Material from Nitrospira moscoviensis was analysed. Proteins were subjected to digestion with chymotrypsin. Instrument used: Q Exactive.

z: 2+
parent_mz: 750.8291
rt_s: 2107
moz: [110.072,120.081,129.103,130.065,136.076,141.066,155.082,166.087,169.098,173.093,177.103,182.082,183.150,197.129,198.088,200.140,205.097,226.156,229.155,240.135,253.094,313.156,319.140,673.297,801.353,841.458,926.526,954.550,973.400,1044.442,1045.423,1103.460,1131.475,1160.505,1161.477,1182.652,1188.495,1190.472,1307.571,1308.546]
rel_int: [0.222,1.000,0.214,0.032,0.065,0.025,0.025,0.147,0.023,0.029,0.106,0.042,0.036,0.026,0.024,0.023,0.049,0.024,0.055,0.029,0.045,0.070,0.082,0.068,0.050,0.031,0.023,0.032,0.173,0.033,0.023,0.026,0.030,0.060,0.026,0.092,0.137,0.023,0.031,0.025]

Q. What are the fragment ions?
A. Imm-F (120.081), b8 (973.400), y1 (166.087), b11 (1188.495), int GF-CO (177.103), y2 (313.156), b5 (673.297), a11 (1160.505), b6 (801.353), int GF (205.097), b9 (1044.442), b10 (1131.475)

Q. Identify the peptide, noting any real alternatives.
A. [Gln->pyro-Glu]-QFREEQGDASGFF
ID confidence: confident, 99%
Could also be: n/a

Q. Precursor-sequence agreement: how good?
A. Using the theoretical m/z of 750.8231, one obtains an error of +7.9 ppm.

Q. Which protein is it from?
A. Putative Vitamin B12 transporter BtuB (NITMOv2_1830, A0A0K2GBC1), residues 375 to 387.

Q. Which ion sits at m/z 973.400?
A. What appears at m/z 973.400 is b8, namely the first 8 residues (QFREEQGD), charge 1+.

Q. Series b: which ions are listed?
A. b5, b6, b8, b9, b10 and b11.